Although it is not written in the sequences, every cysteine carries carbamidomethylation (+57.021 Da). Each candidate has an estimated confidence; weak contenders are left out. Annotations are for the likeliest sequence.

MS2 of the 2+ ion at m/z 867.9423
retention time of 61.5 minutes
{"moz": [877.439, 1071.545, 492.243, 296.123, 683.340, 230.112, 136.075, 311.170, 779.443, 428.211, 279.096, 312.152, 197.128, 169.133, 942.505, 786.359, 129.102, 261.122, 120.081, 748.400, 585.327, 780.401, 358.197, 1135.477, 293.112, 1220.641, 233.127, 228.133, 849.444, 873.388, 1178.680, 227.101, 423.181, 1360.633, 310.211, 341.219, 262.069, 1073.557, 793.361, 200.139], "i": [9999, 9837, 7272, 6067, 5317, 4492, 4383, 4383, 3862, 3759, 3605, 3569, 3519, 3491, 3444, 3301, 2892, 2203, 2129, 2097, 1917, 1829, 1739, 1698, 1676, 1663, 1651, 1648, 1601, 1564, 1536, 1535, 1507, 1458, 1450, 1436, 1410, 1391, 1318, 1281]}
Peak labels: 136.075 = imm(Y), 279.096 = y2-NH3, 296.123 = y2, 492.243 = y4
Ranking:
1) TAPPPPPPPVYEPVNY, 60%

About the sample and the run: Sample source (organism): Mus musculus. Which protease was used? None; the peptides were measured undigested. Spectrometer: Q Exactive.